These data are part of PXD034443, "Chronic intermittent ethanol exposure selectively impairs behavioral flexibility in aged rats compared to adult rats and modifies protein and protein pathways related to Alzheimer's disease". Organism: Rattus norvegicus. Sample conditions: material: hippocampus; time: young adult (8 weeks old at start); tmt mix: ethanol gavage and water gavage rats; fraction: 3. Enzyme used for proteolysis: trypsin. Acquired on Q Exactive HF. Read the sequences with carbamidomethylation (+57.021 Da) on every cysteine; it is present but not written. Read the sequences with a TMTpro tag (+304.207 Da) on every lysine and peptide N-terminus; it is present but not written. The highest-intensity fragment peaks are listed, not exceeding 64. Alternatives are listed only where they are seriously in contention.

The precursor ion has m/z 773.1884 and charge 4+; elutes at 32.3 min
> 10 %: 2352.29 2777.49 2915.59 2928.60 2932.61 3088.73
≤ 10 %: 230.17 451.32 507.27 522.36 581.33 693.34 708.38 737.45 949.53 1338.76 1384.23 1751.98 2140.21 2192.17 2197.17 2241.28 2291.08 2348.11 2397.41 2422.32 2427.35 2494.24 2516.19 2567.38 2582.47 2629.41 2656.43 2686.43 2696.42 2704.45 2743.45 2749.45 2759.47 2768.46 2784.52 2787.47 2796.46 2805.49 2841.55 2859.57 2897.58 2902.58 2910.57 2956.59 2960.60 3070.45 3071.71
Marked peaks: y1 = 451.32; b2 = 507.27; y2 = 522.36; b4 = 693.34; y4 = 737.45; y6 = 949.53; b7 = 1338.76; y11 = 1751.98; y14 = 2397.41; b15-18 = 2422.32
Shortlist:
1. SDGEGKRPGESKPDSQAK	good, 90%
Modified residues: only the fixed ones | Elemental formula: C107[13C]28H225N29[15N]8O43 | Calculated mass: 3088.7259 Da | Share of listed intensity explained: 5% | Protein match: Transcription elongation factor A like 5 (Tceal5, M0RDJ7) | Protein positions: 106-123 | Neutral mass: 3088.724 Da